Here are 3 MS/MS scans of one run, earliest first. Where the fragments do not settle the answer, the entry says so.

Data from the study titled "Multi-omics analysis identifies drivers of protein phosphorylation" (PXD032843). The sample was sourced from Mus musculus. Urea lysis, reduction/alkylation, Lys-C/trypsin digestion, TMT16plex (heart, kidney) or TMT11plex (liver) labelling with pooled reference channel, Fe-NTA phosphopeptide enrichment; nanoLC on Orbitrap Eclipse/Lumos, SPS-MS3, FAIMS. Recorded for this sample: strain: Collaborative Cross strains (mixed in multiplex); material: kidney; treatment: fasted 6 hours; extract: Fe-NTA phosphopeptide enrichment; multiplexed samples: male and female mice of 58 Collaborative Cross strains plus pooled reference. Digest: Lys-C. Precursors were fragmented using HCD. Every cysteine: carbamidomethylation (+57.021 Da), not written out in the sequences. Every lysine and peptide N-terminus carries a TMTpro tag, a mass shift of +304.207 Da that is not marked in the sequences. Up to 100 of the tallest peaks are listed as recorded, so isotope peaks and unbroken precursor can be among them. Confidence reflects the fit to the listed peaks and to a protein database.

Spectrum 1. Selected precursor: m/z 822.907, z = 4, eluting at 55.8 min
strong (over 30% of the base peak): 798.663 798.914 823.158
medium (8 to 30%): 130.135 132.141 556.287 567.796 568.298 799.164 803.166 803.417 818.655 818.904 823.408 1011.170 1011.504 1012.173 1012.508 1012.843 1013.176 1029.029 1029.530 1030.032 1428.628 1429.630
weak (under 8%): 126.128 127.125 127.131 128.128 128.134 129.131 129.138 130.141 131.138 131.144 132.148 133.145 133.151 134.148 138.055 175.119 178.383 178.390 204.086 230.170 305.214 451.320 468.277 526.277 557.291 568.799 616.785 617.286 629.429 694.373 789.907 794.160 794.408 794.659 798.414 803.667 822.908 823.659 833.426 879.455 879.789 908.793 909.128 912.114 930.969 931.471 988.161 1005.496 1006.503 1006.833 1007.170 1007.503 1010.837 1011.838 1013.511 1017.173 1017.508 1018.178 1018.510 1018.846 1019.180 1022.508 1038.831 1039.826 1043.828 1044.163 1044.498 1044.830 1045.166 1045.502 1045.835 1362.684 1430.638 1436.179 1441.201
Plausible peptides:
  YPESNRT[+79.9663]PVKPSSVEEEDSFFR | 0.95
  YPES[+79.9663]NRTPVKPSSVEEEDSFFR | 0.05
Theoretical neutral mass: 3287.5997 Da | Cleavages seen: 6 of 21 | Protein match: AF4/FMR2 family member 4 (Aff4, Q9ESC8) | Neutral mass: 3287.599 Da
Fragment assignments, assuming the first: tag reporter (126.128), tag reporter (127.125), tag reporter (127.131), tag reporter (128.128), tag reporter (128.134), tag reporter (129.131), tag reporter (129.138), tag reporter (130.135), tag reporter (130.141), tag reporter (131.138), tag reporter (131.144), tag reporter (132.141), tag reporter (132.148), tag reporter (133.145), tag reporter (133.151), tag reporter (134.148), y1 (175.119), whole tag (305.214), b1 (468.277), b6^2 (526.277), y4 (556.287), y4 iso1 (557.291), b7-H3PO4^2 (567.796), b7-H3PO4^2 iso1 (568.298), b7-H3PO4^2 iso2 (568.799), b7^2 (616.785), b7^2 iso1 (617.286), int. PVK (629.429), b3 (694.373), p-H3PO4^4 (798.414), p-NH3^4 (818.655), p-NH3^4 iso1 (818.904), p^4 (822.908), y15^2 (1029.029), b21^3 (1038.831)

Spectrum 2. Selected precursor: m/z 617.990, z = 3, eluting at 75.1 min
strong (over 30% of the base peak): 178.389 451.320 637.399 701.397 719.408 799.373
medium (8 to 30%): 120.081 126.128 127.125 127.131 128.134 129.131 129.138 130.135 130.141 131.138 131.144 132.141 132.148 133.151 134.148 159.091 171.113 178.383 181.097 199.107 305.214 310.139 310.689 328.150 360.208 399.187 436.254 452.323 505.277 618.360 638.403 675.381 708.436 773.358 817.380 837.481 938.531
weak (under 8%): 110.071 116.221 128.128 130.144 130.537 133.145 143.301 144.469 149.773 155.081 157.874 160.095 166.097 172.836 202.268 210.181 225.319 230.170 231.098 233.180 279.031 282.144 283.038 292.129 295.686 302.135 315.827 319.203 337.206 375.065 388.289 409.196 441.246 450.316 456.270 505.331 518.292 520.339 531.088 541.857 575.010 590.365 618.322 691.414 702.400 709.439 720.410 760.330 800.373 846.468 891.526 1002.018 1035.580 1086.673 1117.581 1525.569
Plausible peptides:
  MS[+79.9663]LTPTEAWK | 0.95
  MSLT[+79.9663]PTEAWK | 0.05
Theoretical neutral mass: 1850.9499 Da | Cleavages seen: 7 of 9 | Protein match: Roundabout homolog 4 (Robo4, Q8C310) | Neutral mass: 1850.948 Da
Fragment assignments, assuming the first: tag reporter (126.128), tag reporter (127.125), tag reporter (127.131), tag reporter (128.128), tag reporter (128.134), tag reporter (129.131), tag reporter (129.138), tag reporter (130.135), tag reporter (130.141), tag reporter (130.144), tag reporter (131.138), tag reporter (131.144), tag reporter (132.141), tag reporter (132.148), tag reporter (133.145), tag reporter (133.151), tag reporter (134.148), Imm-W (159.091), Imm-W iso1 (160.095), int. TP-CO (171.113), int. TP-H2O (181.097), int. TP (199.107), int. TE (231.098), int. TEA (302.135), whole tag (305.214), int. PTE-H2O (310.139), y2-NH3^2 (310.689), y2^2 (319.203), int. PTE (328.150), int. PTEA (399.187), b1 (436.254), y1 (451.320), y1 iso1 (452.323), b2-H3PO4 (505.277), y6^2 (518.292), y2 (637.399), y2 iso1 (638.403), y3-NH3 (691.414), y3 (708.436), y3 iso1 (709.439), b4-H3PO4 (719.408), b4-H3PO4 iso1 (720.410), b4-H2O (799.373), b4-H2O iso1 (800.373), b4 (817.380), y4 (837.481), y5 (938.531), y6 (1035.580), b8-H3PO4 (1117.581)

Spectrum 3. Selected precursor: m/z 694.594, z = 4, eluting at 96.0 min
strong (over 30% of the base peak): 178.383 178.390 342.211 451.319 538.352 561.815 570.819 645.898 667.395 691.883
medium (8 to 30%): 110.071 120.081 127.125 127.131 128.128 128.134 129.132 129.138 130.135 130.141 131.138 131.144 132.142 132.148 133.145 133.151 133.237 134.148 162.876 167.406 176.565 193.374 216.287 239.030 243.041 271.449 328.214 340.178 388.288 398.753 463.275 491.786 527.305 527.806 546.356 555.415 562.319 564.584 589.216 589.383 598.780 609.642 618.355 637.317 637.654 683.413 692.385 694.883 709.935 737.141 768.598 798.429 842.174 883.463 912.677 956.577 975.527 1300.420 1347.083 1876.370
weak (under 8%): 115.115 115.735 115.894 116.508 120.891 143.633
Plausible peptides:
  QLHIEGASLELS[+79.9663]DDDTESK | 0.70
  QLHIEGAS[+79.9663]LELSDDDTESK | 0.20
Protein match: Myosin-10 (Myh10, Q61879) | Neutral mass: 2774.347 Da
Fragment assignments, assuming the first: Imm-H (110.071), tag reporter (127.125), tag reporter (127.131), tag reporter (128.128), tag reporter (128.134), tag reporter (129.132), tag reporter (129.138), tag reporter (130.135), tag reporter (130.141), tag reporter (131.138), tag reporter (131.144), tag reporter (132.142), tag reporter (132.148), tag reporter (133.145), tag reporter (133.151), tag reporter (134.148), b3^2 (342.211), b4^2 (398.753), y1 (451.319), b5^2 (463.275), b6^2 (491.786), b7^2 (527.305), b7^2 iso1 (527.806), y2 (538.352), b2 (546.356), b8-H2O^2 (561.815), b8-H2O^2 iso1 (562.319), b8^2 (570.819), b9-H2O^2 (618.355), y3 (667.395), b3 (683.413), b10^2 (691.883), b10^2 iso1 (692.385), y5 (883.463)